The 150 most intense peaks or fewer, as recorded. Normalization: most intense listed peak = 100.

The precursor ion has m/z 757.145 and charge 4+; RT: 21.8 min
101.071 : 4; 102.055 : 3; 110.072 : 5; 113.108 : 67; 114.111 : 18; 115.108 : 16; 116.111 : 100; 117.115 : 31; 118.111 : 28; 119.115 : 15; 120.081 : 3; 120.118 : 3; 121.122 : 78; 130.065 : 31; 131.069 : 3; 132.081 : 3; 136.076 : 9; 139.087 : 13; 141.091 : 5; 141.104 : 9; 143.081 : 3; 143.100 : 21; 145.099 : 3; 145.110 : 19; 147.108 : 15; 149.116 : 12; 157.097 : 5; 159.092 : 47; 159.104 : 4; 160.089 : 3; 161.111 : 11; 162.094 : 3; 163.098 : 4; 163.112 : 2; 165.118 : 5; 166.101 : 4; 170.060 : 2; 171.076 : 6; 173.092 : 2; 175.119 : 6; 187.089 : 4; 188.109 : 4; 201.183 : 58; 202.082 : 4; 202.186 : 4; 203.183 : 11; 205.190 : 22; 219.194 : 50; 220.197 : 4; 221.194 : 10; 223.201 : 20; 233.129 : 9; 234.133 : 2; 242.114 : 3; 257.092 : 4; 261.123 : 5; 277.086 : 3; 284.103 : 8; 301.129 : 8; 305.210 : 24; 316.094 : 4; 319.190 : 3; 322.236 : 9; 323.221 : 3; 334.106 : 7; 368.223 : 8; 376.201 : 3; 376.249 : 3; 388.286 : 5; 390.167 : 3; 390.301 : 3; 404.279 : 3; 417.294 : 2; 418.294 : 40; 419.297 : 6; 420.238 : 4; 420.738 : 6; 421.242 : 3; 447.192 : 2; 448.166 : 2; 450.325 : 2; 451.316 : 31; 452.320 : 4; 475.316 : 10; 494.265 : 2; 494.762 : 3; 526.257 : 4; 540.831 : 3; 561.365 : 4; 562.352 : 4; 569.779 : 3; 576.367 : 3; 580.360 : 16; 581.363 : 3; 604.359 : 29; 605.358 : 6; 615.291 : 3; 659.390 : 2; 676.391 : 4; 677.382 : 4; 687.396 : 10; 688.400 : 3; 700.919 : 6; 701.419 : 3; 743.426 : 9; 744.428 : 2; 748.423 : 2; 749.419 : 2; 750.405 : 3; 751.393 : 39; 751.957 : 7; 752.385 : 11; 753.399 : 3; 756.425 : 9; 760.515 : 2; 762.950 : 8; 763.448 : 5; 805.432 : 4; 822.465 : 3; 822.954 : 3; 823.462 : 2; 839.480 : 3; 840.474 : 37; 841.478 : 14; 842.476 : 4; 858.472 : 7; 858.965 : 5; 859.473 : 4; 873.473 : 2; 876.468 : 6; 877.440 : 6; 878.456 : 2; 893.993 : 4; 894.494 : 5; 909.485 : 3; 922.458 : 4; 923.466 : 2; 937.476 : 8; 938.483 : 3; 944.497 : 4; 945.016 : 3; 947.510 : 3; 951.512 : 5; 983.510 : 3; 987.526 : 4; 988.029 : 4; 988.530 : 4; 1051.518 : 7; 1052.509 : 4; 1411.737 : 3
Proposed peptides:
* [+304.2054]-LGEM[+15.9949]WNSTAAEDK[+304.2054]QPYEK[+304.2054], 0.99
Modified residues: an iTRAQ 8-plex tag on the N-terminus, oxidation on M4, an iTRAQ 8-plex tag on K13 and an iTRAQ 8-plex tag on K18
Molecular formula: C112[13C]21H209N32[15N]3O42S
Share of listed intensity explained: 57%
Cleavages seen: 14 of 17
Species: Acanthochromis polyacanthus
Order not fixed by the main ion series: S7-T8, E11-D12, K13-Q14
Peak assignments: 101.071 Q immonium, 102.055 E immonium, 113.108 reporter, 114.111 reporter, 115.108 reporter, 116.111 reporter, 117.115 reporter, 118.111 reporter, 119.115 reporter, 120.118 reporter, 121.122 reporter, 136.076 Y immonium, 159.092 W immonium, 305.210 intact tag, 316.094 int(GEM[+15.9949]-H2O), 334.106 int(GEM[+15.9949]), 390.167 int(PYE), 390.301 a(1), 418.294 b(1), 419.297 b(1) isotope, 420.738 y(4)++, 421.242 y(4)++ isotope, 448.166 int(M[+15.9949]WN), 451.316 y(1), 452.320 y(1) isotope, 475.316 b(2), 562.352 y(2)-H2O, 576.367 a(3), 580.360 y(2), 581.363 y(2) isotope, 604.359 b(3), 605.358 b(3) isotope, 676.391 int(DK[+304.2054]Q), 687.396 b(4)-CH4SO, 688.400 b(4)-CH4SO isotope, 700.919 y(6)++, 701.419 y(6)++ isotope, 743.426 y(3), 744.428 y(3) isotope, 749.419 y(7)-H2O++, 751.393 b(4), 805.432 int(EDK[+304.2054]Q), 822.465 y(4)-H2O, 822.954 y(8)++, 823.462 y(8)++ isotope, 840.474 y(4), 841.478 y(4) isotope, 842.476 y(4) 2nd isotope, 858.472 y(9)++, 873.473 b(5)-CH4SO, 893.993 y(10)++, 894.494 y(10)++ isotope, 937.476 b(5), 938.483 b(5) isotope, 951.512 y(5)-NH3, 1051.518 b(6)

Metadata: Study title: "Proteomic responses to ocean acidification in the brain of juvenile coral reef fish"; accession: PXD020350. Organism(s): Acanthochromis polyacanthus. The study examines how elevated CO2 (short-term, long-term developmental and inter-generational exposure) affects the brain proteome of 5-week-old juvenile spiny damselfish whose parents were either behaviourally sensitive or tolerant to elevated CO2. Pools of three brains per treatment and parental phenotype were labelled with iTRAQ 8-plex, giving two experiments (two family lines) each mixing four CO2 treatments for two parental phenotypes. Recorded for this sample: material: whole brain; time: juvenile, 5 weeks old; extract: protein, tryptic peptides, SCX fractionated; mixed channels: control and elevated CO2 (short-term, long-term, inter-generational) for sensitive and tolerant parental phenotypes. Enzymatic digestion was performed using trypsin. MS/MS acquired on Q Exactive HF.